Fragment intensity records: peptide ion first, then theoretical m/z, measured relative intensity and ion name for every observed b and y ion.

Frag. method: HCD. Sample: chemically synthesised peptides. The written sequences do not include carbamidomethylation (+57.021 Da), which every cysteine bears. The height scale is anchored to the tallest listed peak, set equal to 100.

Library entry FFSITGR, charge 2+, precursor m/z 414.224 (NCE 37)
	175.119,22.00 [y1]
	232.140,6.00 [y2]
	295.144,5.00 [b2]
	333.188,16.00 [y3]
	446.272,15.00 [y4]
	533.304,100.00 [y5]
	680.373,21.00 [y6]

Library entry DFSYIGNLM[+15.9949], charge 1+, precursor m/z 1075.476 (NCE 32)
	166.053,63.62 [y1]
	263.103,48.85 [b2]
	279.137,100.00 [y2]
	350.135,63.62 [b3]
	393.180,14.77 [y3]
	450.202,26.15 [y4]
	513.198,21.59 [b4]
	563.286,19.32 [y5]
	626.282,10.23 [b5]
	797.346,9.09 [b7]
	910.430,18.18 [b8]

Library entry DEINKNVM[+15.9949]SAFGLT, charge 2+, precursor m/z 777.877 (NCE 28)
	120.066,21.00 [y1]
	233.150,54.00 [y2]
	245.077,100.00 [b2]
	290.171,14.00 [y3]
	358.161,34.01 [b3]
	407.209,3.00 [b7²⁺]
	437.239,47.00 [y4]
	472.204,22.00 [b4]
	480.726,31.01 [b8²⁺]
	508.277,6.00 [y5]
	524.242,60.01 [b9²⁺]
	559.761,62.99 [b10²⁺]
	595.309,11.00 [y6]
	600.299,12.00 [b5]
	633.295,29.00 [b11²⁺]
	655.842,3.00 [y12²⁺]
	661.806,89.99 [b12²⁺]
	714.342,20.00 [b6]
	718.348,8.00 [b13²⁺]
	742.344,9.00 [y7]
	813.410,37.99 [b7]
	841.412,2.00 [y8]
	955.455,2.00 [y9]
	960.445,43.99 [b8]
	1047.478,14.00 [b9]
	1083.550,9.00 [y10]
	1118.515,58.01 [b10]
	1197.593,15.00 [y11]
	1265.583,24.00 [b11]
	1310.677,2.00 [y12]
	1322.604,58.01 [b12]

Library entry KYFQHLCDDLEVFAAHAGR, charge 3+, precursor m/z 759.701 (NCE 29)
	175.119,30.00 [y1]
	220.622,12.00 [y4²⁺]
	232.140,7.00 [y2]
	256.140,5.00 [y5²⁺]
	291.659,9.00 [y6²⁺]
	292.166,7.00 [b2]
	303.178,17.00 [y3]
	365.193,17.00 [y7²⁺]
	414.727,12.00 [y8²⁺]
	440.236,26.00 [y4]
	479.249,5.00 [y9²⁺]
	489.237,4.00 [b7²⁺]
	511.274,41.99 [y5]
	546.750,8.00 [b8²⁺]
	582.311,64.01 [y6]
	604.264,52.98 [b9²⁺]
	660.806,34.01 [b10²⁺]
	704.352,15.00 [b5]
	725.327,81.01 [b11²⁺]
	729.379,100.00 [y7]
	730.833,7.00 [y13²⁺]
	774.861,35.01 [b12²⁺]
	787.375,5.00 [y14²⁺]
	817.436,14.00 [b6]
	828.448,42.99 [y8]
	848.395,8.00 [b13²⁺]
	855.904,12.00 [y15²⁺]
	883.914,8.00 [b14²⁺]
	957.490,22.00 [y9]
	993.468,9.00 [y17²⁺]
	1070.574,6.00 [y10]
	1207.520,6.00 [b9]
	1449.647,5.00 [b11]

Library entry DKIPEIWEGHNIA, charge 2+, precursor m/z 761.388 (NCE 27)
	203.139,2.00 [y2]
	244.129,72.02 [b2]
	317.182,2.00 [y3]
	357.213,100.00 [b3]
	454.241,6.00 [y4]
	511.262,10.00 [y5]
	583.285,18.99 [y10²⁺]
	603.301,4.00 [b10²⁺]
	639.828,8.00 [y11²⁺]
	640.305,9.00 [y6]
	660.323,24.00 [b11²⁺]
	696.393,7.00 [b6]
	703.875,3.00 [y12²⁺]
	716.865,18.01 [b12²⁺]
	826.384,16.00 [y7]
	882.472,2.00 [b7]
	939.468,7.00 [y8]
	1011.515,3.00 [b8]
	1068.511,4.00 [y9]
	1165.564,98.00 [y10]
	1205.595,3.00 [b10]
	1278.648,7.00 [y11]